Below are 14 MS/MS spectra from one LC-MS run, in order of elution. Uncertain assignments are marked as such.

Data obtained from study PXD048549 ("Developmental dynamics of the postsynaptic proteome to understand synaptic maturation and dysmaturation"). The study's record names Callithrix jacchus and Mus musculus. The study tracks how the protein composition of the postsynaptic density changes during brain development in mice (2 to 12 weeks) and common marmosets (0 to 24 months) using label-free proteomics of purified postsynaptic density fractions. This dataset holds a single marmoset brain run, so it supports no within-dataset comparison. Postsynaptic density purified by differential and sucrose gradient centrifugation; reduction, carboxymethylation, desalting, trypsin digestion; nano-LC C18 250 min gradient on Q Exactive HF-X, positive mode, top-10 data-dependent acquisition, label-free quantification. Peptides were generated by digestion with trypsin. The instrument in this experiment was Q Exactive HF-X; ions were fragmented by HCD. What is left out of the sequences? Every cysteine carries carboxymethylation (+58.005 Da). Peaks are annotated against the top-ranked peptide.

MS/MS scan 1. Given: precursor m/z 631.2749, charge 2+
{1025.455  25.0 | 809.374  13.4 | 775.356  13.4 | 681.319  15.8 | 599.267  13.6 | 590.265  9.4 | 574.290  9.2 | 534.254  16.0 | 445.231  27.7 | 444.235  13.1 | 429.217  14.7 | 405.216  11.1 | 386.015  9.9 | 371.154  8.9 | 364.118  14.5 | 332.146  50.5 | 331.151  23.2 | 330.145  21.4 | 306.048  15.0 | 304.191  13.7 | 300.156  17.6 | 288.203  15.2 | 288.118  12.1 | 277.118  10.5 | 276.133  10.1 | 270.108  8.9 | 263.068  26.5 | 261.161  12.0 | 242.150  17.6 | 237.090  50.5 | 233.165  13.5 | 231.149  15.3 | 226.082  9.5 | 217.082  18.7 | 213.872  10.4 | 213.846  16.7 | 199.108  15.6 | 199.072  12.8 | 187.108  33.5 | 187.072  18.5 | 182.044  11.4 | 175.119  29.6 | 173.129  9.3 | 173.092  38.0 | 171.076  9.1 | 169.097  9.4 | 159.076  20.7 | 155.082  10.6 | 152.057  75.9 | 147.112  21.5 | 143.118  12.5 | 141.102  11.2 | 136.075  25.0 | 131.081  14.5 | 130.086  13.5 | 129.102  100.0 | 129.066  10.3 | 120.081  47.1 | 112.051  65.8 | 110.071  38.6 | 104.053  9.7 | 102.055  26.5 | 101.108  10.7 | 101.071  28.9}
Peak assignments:
237.090 y2 +M(+15.99)A
405.216 b3 +KFE
534.254 b4 +E
681.319 b5 +F
809.374 b6 +Q
1025.455 b8 +TD
173.092 y2-CH4SO
288.118 y3-CH4SO
101.108 a1
101.071 Imm-Q
102.055 Imm-E
104.053 Imm-M
120.081 Imm-F
Match: KFEEFQTDM(+15.99)A - 70%

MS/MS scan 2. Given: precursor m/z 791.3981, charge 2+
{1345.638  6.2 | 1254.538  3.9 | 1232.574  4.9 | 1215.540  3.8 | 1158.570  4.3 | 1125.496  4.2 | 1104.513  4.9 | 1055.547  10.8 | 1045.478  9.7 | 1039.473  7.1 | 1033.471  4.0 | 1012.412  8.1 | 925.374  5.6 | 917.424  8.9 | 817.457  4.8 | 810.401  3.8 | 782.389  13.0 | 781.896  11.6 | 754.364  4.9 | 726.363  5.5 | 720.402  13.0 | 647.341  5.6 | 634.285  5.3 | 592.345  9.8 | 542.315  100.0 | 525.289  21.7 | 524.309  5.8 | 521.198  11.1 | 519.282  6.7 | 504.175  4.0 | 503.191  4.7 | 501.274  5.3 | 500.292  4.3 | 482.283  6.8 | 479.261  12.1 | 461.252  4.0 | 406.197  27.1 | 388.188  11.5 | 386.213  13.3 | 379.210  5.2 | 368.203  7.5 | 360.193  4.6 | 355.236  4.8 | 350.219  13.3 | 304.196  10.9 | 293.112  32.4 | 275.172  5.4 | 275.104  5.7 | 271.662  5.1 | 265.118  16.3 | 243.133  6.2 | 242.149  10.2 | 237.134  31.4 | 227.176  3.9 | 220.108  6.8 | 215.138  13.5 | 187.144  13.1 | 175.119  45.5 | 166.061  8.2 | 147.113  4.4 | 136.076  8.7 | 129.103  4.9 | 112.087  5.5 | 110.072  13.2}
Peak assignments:
175.119 y1 +R
542.315 y4 +PNR
726.363 y11++
293.112 b2 +EY
406.197 b3 +L
519.282 b4 +L
647.341 b5 +Q
810.401 b6 +Y
1039.473 b8 +ND
524.309 y4-H2O
525.289 y4-NH3
754.364 y6-NH3
917.424 y7-NH3
1045.478 y8-NH3
1158.570 y9-NH3
275.104 b2-H2O
388.188 b3-H2O
501.274 b4-H2O
1232.574 b10-H2O
265.118 a2
781.896 precursor-H2O++
782.389 precursor-NH3++
227.176 internal LL
242.149 internal LQ
355.236 internal LLQ
368.203 internal PNR
521.198 internal QYND
112.087 Imm-R-NH3
136.076 Imm-Y
Match: EYLLQYNDPNRR as its M+1 isotope - 90%
Calculated monoisotopic mass: 1579.7743 Da | Cleavages seen: 8 of 11

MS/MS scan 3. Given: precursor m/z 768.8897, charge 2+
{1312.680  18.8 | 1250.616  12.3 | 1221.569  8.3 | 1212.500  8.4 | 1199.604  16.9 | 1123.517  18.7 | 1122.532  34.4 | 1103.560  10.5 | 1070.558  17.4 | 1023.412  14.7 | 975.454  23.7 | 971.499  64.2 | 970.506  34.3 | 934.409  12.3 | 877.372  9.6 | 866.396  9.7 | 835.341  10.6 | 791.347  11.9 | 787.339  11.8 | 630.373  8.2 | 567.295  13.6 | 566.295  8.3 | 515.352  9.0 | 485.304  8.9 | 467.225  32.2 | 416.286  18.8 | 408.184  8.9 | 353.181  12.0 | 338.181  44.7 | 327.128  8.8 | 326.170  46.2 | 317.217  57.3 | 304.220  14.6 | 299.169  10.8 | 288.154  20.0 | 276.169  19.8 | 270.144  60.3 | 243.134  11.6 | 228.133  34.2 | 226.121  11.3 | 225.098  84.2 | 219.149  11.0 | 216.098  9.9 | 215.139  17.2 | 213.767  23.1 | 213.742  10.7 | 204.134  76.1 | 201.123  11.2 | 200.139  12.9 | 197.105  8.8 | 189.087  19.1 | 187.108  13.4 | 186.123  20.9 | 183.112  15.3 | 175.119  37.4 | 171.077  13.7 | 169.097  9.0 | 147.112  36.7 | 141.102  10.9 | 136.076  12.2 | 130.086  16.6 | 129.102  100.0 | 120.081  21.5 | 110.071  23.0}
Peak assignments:
175.119 y1 +R
1070.558 y9
1199.604 y10 +E
1312.680 y11 +L
225.098 b2 +SH
338.181 b3 +L
467.225 b4 +E
566.295 b5 +V
197.105 a2
326.170 internal EVP
110.071 Imm-H
Match: SHLEVPLEENVN(+0.98)R - 40%; alternatively SHLEVPLEEN(+0.98)VNR - 5%

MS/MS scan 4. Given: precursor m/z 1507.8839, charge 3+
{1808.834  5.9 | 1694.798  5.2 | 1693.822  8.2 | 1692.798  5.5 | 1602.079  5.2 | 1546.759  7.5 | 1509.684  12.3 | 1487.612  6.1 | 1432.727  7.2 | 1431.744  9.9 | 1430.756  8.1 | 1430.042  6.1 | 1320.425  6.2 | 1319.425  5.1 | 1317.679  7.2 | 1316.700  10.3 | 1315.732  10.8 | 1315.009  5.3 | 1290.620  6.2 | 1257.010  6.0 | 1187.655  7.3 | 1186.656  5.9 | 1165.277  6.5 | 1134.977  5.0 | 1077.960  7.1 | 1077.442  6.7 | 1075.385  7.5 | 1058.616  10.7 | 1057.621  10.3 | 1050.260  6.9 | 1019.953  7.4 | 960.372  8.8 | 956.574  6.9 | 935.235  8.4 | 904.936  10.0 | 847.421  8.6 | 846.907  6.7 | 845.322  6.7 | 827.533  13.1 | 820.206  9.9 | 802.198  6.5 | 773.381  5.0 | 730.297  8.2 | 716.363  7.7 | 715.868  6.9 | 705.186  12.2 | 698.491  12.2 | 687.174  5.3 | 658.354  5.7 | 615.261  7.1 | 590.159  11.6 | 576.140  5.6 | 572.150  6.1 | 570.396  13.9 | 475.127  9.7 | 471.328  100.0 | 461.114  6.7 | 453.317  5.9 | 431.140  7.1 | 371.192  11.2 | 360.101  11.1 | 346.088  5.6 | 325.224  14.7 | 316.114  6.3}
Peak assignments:
471.328 y4
570.396 y5 +V
698.491 y6 +K
827.533 y7 +E
956.574 y8 +E
1057.621 y9 +T
1186.656 y10 +E
1315.732 y11 +E
658.354 y11++
1430.756 y12 +D
715.868 y12++
773.381 y13++ +D
846.907 y14++ +F
371.192 b4
615.261 b6 +ED
730.297 b7 +D
845.322 b8 +D
1075.385 b10 +DD
1319.425 b12 +ED
453.317 y4-H2O
316.114 internal ADE
325.224 internal KVP
346.088 internal DDD
360.101 internal DED
431.140 internal ADED
461.114 internal DDDD
475.127 internal DEDD
1058.616 y9 iso1
1187.655 y10 iso1
1320.425 b12 iso1
Match: LAADEDDDDDEDDDDDDDEDDDDDDFDDEETEEKVPVKK as its M+1 isotope - 90%
Calculated monoisotopic mass: 4519.6234 Da | Cleavages seen: 17 of 38 | Protein's organism: Callithrix jacchus

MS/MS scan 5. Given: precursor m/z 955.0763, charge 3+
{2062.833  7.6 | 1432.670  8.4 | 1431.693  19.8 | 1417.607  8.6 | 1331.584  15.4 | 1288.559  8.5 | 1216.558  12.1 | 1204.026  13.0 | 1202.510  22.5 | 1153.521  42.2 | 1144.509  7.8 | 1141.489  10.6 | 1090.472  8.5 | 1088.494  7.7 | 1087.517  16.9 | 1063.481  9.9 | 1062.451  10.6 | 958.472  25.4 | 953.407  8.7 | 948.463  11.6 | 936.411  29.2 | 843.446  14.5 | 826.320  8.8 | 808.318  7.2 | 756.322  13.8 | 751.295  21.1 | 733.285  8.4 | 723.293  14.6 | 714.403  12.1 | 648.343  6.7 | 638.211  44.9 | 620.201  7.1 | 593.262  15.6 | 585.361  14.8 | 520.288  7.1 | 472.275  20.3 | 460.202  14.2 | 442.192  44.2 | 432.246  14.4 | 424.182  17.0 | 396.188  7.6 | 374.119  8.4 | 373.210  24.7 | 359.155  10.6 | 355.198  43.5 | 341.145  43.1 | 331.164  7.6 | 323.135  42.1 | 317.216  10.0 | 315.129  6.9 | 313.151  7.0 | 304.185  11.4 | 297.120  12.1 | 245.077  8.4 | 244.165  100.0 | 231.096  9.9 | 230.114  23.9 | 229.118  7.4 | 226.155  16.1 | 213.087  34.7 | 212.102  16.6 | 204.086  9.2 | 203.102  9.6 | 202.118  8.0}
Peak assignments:
244.165 y2 +PK
373.210 y3 +E
472.275 y4 +V
585.361 y5 +I
714.403 y6 +E
843.446 y7 +E
958.472 y8 +D
1087.517 y9 +E
1216.558 y10 +E
1331.584 y11 +D
1202.510 y20++
231.096 b2 +ET
359.155 b3 +Q
460.202 b4 +T
226.155 y2-H2O
355.198 y3-H2O
1153.521 y20-H3PO4++
213.087 b2-H2O
341.145 b3-H2O
442.192 b4-H2O
203.102 a2
331.164 a3
202.118 internal TQ-CO
212.102 internal TQ-H2O
229.118 internal VE
230.114 internal TQ
245.077 internal ED
374.119 internal EED
520.288 internal PLATH
648.343 internal PLATHQ
Match: ETQTPLATHQS(+79.97)EEDEEDEEIVEPK - 70%; alternatively ETQTPLAT(+79.97)HQSEEDEEDEEIVEPK - 25%
Protein's organism: Callithrix jacchus

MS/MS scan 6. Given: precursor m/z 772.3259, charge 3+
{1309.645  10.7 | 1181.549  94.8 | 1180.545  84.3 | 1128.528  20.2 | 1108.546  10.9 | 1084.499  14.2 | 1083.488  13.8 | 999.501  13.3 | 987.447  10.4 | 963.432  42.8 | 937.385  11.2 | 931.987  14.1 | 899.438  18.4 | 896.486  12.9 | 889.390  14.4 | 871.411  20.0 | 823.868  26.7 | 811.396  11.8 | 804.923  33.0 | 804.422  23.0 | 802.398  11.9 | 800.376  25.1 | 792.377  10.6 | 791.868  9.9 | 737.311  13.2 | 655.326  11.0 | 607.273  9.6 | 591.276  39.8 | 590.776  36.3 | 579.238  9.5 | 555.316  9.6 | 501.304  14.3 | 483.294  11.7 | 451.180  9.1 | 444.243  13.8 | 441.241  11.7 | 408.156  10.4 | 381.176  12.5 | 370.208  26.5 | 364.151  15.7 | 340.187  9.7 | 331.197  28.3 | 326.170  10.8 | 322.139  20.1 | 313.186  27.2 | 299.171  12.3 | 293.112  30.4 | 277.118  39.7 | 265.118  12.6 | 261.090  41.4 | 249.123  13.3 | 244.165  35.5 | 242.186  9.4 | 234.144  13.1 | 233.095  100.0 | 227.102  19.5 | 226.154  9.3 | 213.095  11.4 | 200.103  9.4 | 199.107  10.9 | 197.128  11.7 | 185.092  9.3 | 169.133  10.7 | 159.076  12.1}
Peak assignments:
234.144 y2 +SK
331.197 y3 +P
607.273 y5 +M(+15.99)E
823.868 y14++
889.390 y15++ +M
261.090 b2 +CV
408.156 b3 +F
313.186 y3-H2O
791.868 y14-CH4SO++
233.095 a2
Match: CVFEMPNENDKLNDM(+15.99)EPSK as its M+1 isotope - 85%
Calculated monoisotopic mass: 2312.9599 Da | Cleavages seen: 7 of 18

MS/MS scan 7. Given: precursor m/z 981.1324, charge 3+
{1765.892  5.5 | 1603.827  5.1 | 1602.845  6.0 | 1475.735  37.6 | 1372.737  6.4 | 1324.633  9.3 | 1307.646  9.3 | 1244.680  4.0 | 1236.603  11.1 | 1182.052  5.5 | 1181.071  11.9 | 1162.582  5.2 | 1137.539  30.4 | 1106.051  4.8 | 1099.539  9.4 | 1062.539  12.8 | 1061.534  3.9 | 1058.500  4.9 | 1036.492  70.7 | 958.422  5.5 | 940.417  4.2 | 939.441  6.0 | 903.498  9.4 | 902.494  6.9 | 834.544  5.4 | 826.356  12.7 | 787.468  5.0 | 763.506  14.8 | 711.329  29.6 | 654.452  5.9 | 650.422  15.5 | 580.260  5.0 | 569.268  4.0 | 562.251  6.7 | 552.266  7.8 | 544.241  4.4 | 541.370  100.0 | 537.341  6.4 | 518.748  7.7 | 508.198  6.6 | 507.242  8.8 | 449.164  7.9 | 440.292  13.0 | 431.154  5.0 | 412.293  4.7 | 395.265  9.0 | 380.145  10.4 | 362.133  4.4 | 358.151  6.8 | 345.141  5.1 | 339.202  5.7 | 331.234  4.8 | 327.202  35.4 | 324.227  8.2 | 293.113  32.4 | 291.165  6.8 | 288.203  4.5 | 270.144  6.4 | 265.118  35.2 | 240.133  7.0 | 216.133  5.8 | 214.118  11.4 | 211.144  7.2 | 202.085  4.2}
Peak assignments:
291.165 y3 +GSK
507.242 y5 +SE
711.329 y7 +GF
826.356 y8 +N(+0.98)
939.441 y9 +L
1036.492 y10 +P
518.748 y10++
1137.539 y11 +T
569.268 y11++
1236.603 y12 +V
1307.646 y13 +A
1475.735 y15 +PA
1603.827 y16 +K
1099.539 y21++
1181.071 y22++ +Y
1324.633 y25++ +SSL
293.113 b2 +YE
380.145 b3 +S
580.260 b5 +SL
958.422 b8 +YSQ
216.133 y2-H2O
362.133 b3-H2O
449.164 b4-H2O
562.251 b5-H2O
265.118 a2
552.266 a5
211.144 internal PL
240.133 internal PAA
339.202 internal PAAV
345.141 internal SQE
Match: YESSLYSQEYSKPAAVTPLN(+0.98)GFSEGSK as its M+1 isotope - 90%
Calculated monoisotopic mass: 2939.3713 Da | Cleavages seen: 16 of 26 | Protein's organism: Callithrix jacchus

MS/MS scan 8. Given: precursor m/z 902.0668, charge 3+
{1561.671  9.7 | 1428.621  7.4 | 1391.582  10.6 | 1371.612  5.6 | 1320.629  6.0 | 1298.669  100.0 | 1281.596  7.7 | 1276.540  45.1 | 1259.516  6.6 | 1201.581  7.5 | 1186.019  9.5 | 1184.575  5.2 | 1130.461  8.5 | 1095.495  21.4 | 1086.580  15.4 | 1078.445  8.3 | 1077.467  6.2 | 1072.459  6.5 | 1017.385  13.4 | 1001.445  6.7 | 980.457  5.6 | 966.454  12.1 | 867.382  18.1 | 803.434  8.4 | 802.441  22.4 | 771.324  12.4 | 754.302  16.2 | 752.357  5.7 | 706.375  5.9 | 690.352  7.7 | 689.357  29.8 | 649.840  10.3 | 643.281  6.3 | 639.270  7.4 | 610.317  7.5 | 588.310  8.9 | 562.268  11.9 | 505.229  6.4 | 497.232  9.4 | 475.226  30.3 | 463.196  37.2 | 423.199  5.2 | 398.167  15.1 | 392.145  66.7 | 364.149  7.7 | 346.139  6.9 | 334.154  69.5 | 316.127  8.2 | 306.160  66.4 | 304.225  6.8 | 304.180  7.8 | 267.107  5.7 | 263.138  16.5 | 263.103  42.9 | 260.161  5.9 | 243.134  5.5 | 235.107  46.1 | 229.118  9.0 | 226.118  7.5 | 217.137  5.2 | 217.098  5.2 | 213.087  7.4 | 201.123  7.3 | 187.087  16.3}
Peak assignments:
260.161 y2 +LQ
771.324 y7
1078.445 y10 +GSY
1276.540 y12 +PT
1391.582 y13 +D
1561.671 y15 +GI
1186.019 y22++
334.154 b2 +FW
463.196 b3 +E
562.268 b4 +V
1428.621 b12
243.134 y2-NH3
754.302 y7-NH3
1259.516 y12-NH3
306.160 a2
423.199 internal HGID
643.281 internal PTGSYH
Match: FWEVISDEHGIDPTGSYHGDSDLQ - 90%
Calculated monoisotopic mass: 2703.1725 Da | Cleavages seen: 9 of 23

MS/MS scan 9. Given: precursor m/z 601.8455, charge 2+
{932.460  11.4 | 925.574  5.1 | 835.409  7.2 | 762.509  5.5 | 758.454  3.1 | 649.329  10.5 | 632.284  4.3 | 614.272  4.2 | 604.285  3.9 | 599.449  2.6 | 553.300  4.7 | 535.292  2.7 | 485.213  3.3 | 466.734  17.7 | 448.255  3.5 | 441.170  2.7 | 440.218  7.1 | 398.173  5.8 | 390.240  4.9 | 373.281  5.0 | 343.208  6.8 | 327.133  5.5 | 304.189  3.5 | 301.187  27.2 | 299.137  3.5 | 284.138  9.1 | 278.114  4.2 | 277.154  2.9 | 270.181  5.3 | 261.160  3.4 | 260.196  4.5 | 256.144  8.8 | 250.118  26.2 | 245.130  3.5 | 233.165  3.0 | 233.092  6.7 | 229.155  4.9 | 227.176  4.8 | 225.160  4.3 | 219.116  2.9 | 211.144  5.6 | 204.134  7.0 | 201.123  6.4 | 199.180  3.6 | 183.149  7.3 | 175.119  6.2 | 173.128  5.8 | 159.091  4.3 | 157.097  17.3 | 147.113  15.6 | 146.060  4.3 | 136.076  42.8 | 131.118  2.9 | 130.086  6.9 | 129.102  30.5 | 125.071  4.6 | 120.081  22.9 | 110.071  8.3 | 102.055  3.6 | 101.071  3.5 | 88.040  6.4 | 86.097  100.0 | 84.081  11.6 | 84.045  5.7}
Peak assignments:
147.113 y1 +K
260.196 y2 +L
373.281 y3 +I
599.449 y5 +LI
762.509 y6 +Y
925.574 y7 +Y
278.114 b2 +NY
129.102 y1-H2O
130.086 y1-NH3
250.118 a2
390.240 internal YLI
440.218 internal YYL
553.300 internal YYLI
84.081 Imm-K-NH3
86.097 Imm-L/I
136.076 Imm-Y
Match: NYYYLIILK - 90%
Calculated monoisotopic mass: 1201.6747 Da | Cleavages seen: 6 of 8 | Protein's organism: Callithrix jacchus

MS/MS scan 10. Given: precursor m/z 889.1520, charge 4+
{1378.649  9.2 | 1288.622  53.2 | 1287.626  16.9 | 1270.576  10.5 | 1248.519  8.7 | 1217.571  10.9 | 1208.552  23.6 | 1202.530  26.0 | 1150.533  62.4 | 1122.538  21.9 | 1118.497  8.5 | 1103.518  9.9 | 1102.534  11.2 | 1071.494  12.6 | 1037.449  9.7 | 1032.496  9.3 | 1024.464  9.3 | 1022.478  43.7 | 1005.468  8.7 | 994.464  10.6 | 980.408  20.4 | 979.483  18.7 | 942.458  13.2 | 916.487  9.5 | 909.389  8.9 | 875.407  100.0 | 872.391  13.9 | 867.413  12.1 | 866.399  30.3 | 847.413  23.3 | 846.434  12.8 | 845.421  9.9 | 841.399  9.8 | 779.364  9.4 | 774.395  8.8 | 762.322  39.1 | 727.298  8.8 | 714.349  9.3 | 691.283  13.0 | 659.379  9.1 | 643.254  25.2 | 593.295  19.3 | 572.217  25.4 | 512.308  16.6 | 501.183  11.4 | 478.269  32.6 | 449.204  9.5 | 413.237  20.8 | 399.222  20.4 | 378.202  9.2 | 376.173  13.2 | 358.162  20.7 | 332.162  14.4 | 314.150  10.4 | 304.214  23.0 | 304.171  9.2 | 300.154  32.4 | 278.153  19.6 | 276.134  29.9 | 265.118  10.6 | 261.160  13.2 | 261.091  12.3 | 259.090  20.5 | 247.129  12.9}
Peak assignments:
278.153 y2 +MK
478.269 y4 +SI
593.295 y5 +N(+0.98)
942.458 y8 +TTF
1071.494 y9 +E
1208.552 y10 +H
1378.649 y12 +GI
980.408 y17++
1202.530 y21++
691.283 b5
762.322 b6 +A
875.407 b7 +L
1022.478 b8 +F
1150.533 b9 +Q
847.413 a7
1122.538 a9
314.150 internal PSF-H2O
332.162 internal PSF
Match: FRCPEALFQPSFLGM(+15.99)ESCGIHETTFN(+0.98)SIMK - 90%
Calculated monoisotopic mass: 3552.5710 Da | Cleavages seen: 13 of 29

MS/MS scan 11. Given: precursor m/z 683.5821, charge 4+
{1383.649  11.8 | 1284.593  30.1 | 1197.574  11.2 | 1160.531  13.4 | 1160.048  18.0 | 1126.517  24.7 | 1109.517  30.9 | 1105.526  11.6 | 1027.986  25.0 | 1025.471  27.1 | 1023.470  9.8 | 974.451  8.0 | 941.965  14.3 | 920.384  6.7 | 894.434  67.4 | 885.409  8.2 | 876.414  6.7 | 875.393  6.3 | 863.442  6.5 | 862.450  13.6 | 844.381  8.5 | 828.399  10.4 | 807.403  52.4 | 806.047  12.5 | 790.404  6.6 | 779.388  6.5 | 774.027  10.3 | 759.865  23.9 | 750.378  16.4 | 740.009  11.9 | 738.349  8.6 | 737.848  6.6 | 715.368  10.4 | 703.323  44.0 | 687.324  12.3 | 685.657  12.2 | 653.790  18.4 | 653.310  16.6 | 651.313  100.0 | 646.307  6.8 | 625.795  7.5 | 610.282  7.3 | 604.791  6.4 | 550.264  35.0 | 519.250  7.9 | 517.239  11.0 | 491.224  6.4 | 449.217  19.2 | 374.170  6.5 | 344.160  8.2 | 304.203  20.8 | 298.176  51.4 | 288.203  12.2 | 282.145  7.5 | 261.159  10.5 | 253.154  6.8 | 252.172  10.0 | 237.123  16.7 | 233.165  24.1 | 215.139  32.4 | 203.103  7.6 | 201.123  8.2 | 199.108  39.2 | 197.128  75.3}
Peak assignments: nothing assigned
Match: not identified

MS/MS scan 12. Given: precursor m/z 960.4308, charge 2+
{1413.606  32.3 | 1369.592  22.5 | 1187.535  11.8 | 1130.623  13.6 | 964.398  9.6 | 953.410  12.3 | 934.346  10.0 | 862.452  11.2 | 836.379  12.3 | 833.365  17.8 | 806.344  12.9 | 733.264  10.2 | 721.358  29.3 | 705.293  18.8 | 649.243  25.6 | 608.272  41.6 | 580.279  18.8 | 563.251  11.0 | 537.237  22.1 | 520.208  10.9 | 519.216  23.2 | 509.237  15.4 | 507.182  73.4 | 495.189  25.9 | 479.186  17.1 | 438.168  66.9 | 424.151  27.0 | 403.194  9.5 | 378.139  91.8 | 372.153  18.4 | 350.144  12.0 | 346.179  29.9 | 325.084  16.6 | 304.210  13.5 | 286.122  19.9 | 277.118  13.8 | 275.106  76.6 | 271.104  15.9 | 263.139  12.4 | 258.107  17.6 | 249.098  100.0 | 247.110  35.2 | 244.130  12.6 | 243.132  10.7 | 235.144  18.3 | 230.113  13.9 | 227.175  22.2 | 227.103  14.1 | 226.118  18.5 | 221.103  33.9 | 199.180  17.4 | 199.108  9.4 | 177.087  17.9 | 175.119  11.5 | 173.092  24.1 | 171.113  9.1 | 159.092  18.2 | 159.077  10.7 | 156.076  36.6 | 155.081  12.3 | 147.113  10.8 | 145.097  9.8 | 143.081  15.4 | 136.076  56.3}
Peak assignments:
177.087 y2 +AS
275.106 b2 +LC
438.168 b3 +Y
537.237 b4 +V
608.272 b5 +A
721.358 b6 +L
836.379 b7 +D
1369.592 b11
159.077 y2-H2O
230.113 y3-H2O
247.110 a2
580.279 a5
226.118 internal ATA-H2O
244.130 internal ATA
424.151 internal CYV
495.189 internal CYVA
136.076 Imm-Y
Match: LCYVALDFEQEMATAAS - 90%
Calculated monoisotopic mass: 1918.8329 Da | Cleavages seen: 8 of 16

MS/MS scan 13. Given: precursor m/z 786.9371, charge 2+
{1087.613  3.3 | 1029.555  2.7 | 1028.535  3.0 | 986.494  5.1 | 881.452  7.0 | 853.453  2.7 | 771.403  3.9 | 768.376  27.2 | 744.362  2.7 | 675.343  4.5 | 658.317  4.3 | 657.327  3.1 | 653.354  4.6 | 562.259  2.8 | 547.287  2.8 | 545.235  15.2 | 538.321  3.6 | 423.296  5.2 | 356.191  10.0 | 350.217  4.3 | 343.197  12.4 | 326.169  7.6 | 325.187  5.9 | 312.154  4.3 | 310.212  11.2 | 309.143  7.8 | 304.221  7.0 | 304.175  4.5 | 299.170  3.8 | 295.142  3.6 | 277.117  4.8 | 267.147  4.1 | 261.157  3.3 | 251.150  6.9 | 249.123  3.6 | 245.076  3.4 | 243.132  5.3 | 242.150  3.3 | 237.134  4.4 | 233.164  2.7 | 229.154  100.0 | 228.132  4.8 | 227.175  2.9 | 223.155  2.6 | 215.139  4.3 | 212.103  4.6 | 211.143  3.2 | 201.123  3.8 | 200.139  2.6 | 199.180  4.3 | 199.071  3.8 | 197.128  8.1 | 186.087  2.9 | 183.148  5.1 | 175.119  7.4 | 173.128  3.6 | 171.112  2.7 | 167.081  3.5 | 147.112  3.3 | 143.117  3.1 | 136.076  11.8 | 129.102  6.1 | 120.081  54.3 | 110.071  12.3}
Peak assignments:
229.154 y2 +PL
343.197 y3 +N
562.259 b5
675.343 b6 +L
211.143 y2-H2O
325.187 y3-H2O
326.169 y3-NH3
545.235 b5-NH3
657.327 b6-H2O
658.317 b6-NH3
771.403 b7-NH3
986.494 b9-H2O
173.128 internal SL-CO
186.087 internal NA
199.180 internal LL-CO
200.139 internal IN-CO
201.123 internal SL
212.103 internal NP
215.139 internal LE-CO
227.175 internal LL
228.132 internal IN
243.132 internal LE
249.123 internal FT
299.170 internal NAL
120.081 Imm-F
Match: QFTNALLESLINPL - 85%
Calculated monoisotopic mass: 1571.8559 Da | Cleavages seen: 4 of 13

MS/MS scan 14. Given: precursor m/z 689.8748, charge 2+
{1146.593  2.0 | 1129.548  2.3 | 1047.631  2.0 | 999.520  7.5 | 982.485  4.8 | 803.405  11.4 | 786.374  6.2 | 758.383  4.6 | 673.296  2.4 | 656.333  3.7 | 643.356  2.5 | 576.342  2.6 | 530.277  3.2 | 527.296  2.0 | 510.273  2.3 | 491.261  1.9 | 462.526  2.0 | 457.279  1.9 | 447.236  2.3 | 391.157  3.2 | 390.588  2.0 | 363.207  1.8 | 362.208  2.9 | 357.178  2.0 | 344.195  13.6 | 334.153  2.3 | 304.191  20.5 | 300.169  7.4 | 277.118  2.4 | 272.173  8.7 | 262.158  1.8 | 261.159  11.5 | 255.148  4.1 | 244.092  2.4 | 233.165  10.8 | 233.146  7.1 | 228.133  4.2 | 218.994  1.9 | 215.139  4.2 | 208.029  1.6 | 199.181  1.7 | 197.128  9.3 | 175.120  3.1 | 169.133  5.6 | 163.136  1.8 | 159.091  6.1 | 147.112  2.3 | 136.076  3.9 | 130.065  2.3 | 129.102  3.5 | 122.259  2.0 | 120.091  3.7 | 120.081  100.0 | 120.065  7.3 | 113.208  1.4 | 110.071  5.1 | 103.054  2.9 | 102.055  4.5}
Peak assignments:
120.065 y1 +T
233.146 y2 +I
576.342 y5 +PVF
300.169 b2 +WL
527.296 b4 +LN
656.333 b5 +E
803.405 b6 +F
999.520 b8 +PV
1146.593 b9 +F
102.055 y1-H2O
215.139 y2-H2O
362.208 y3-H2O
510.273 b4-NH3
786.374 b6-NH3
272.173 a2
169.133 internal PV-CO
197.128 internal PV
228.133 internal LN
233.165 internal FI-CO
244.092 internal NE
261.159 internal FI
277.118 internal EF
344.195 internal FPV
357.178 internal LNE
391.157 internal NEF
457.279 internal PVFI
491.261 internal FPVF
120.081 Imm-F
159.091 Imm-W
Match: WLLNEFPVFIT - 99%
Calculated monoisotopic mass: 1377.7333 Da | Cleavages seen: 7 of 10